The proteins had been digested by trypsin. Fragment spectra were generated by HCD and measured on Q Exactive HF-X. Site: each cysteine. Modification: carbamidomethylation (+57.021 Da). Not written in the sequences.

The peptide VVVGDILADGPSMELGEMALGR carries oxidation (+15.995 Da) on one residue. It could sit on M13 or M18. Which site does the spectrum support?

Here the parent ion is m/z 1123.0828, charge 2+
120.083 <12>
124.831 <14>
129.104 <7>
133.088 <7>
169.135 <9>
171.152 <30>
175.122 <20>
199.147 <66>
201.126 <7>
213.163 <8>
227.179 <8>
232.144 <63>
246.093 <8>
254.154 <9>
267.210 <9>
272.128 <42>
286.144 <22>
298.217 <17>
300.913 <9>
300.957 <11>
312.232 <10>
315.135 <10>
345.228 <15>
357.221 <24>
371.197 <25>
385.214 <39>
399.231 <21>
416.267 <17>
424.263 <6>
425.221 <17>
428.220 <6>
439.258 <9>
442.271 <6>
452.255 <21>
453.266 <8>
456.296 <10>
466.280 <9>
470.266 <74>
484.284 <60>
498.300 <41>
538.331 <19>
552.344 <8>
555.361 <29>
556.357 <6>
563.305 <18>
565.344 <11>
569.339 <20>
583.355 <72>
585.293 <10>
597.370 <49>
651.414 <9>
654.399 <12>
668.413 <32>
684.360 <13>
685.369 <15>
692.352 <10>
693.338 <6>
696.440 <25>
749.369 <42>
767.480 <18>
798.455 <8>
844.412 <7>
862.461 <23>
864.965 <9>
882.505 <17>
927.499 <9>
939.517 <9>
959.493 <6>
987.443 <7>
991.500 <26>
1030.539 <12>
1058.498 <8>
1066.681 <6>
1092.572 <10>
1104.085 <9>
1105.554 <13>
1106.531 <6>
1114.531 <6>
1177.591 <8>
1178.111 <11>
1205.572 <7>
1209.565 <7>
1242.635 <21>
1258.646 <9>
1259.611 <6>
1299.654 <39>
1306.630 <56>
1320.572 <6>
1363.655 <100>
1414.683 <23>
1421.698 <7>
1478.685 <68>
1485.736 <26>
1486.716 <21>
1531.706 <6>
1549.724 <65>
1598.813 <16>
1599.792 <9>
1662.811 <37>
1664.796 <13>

It is M18, and not M13, that fits y7 at 749.369, y8 at 862.461 and y9 at 991.500. Localized to M18: VVVGDILADGPSMELGEM[Oxidation]ALGR.

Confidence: very high, 99%
What each peak is: y13 = 1363.655 | b5 = 470.266 | b6 = 583.355 | y14 = 1478.685 | b2 = 199.147 | y15 = 1549.724 | y2 = 232.144 | y12 = 1306.630 | y7 = 749.369 | int(VGD) = 272.128 | int(VGDI) = 385.214 | y13-CH4SO = 1299.654 | y16 = 1662.811 | a2 = 171.152 | a6 = 555.361 | y9 = 991.500 | int(VVGD) = 371.197 | b7 = 696.440 | y14-CH4SO = 1414.683 | y8 = 862.461 | int(GDI) = 286.144 | int(GDIL) = 399.231 | y12-CH4SO = 1242.635 | b5-H2O = 452.255 | y1 = 175.122 | y5 = 563.305 | b8 = 767.480 | b3 = 298.217 | b9 = 882.505 | y4 = 416.267 | y16-CH4SO = 1598.813 | y3 = 345.228 | y7-CH4SO = 685.369 | b6-H2O = 565.344 | y6 = 692.352 | y9-CH4SO = 927.499 | b10 = 939.517 | int(IL) = 227.179 | y8-CH4SO = 798.455 | y11 = 1209.565 | y15-H2O = 1531.706 | a5 = 442.271